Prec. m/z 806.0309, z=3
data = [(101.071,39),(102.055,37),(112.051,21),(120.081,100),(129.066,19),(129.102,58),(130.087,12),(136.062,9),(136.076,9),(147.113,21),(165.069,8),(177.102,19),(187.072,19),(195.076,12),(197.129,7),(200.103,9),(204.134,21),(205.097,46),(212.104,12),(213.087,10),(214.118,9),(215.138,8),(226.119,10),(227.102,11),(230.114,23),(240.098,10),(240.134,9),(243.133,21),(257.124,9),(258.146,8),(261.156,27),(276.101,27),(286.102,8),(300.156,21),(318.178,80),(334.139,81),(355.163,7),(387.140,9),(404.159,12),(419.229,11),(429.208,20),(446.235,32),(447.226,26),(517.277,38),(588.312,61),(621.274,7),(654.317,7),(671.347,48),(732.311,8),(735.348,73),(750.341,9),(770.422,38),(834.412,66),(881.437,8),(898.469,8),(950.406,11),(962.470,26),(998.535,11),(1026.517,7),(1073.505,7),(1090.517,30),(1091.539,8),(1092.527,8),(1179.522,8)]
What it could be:
* FGELSSEAETQM[+15.9949]QQVM[+15.9949]AAQGGGK, probability 99%
Mods: oxidation on M12 and oxidation on M16
Precursor mass error: +1.1 ppm
Cleavages seen: 17 of 22
Protein match: Mitochondrial import inner membrane translocase subunit (D9Q98_002786, A0A9D4Z025)
Location: 80-102
Species: Chlorella vulgaris
Measured neutral mass: 2415.071 Da
What each peak is: 101.071 (immonium Q), 102.055 (immonium E), 120.081 (immonium F), 129.102 (y1-H2O), 130.087 (y1-NH3), 147.113 (y1), 177.102 (a2), 187.072 (internal GE), 200.103 (internal AQ), 204.134 (y2), 205.097 (b2), 212.104 (internal TQ-H2O), 215.138 (internal EL-CO), 230.114 (internal TQ), 243.133 (internal EL), 257.124 (internal QQ), 261.156 (y3), 276.101 (internal QM[+15.9949]), 300.156 (internal GEL), 318.178 (y4), 334.139 (b3), 404.159 (internal QM[+15.9949]Q), 419.229 (a4), 429.208 (b4-H2O), 446.235 (y5), 447.226 (b4), 517.277 (y6), 588.312 (y7), 671.347 (y8-CH4SO), 732.311 (b7-H2O), 735.348 (y8), 750.341 (b7), 834.412 (y9), 898.469 (y10-CH4SO), 950.406 (b9), 962.470 (y10), 1073.505 (y11-NH3), 1090.517 (y11), 1179.522 (b11)

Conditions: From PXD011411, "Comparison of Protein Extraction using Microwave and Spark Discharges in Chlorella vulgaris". Species: Chlorella vulgaris. The sample: material: whole cells; treatment: spark discharge; extract: pellet; time: directly processed. Peptides were generated by digestion with trypsin. Mass spectrometer: Q Exactive. Fragmentation method: HCD.